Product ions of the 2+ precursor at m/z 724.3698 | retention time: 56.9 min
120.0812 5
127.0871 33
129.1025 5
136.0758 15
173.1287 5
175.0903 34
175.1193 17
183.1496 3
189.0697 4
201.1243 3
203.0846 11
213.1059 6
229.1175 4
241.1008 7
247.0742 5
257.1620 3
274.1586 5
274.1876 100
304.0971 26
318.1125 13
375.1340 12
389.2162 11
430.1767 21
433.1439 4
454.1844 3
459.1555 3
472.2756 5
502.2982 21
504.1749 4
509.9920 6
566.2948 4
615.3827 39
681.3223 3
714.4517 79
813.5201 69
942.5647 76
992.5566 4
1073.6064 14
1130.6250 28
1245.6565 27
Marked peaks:
175.09	a(2)
175.12	y(1)
189.07	GM internal
201.12	EV-CO internal
203.08	b(2)
229.12	EV internal
247.07	MD internal
257.16	y(2)-NH3
274.19	y(2)
304.10	MDG internal
318.11	b(3)
375.13	b(4)
389.22	y(3)
502.30	y(4)
615.38	y(5)
714.45	y(6)
813.52	y(7)
942.56	y(8)
1073.61	y(9)
1130.63	y(10)
1245.66	y(11)
Best hit: AMDGMEVVILDVR
ID confidence: 99%
Mass error: +2.7 ppm
Protein match: DDB1- and CUL4-associated factor 7 (DCAF7, P61962)
Location: 241-253
Species: Homo sapiens
Neutral mass: 1446.725 Da
Order taken from the database: A1-M2

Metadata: Derived from Homo sapiens. The method of fragmentation was HCD.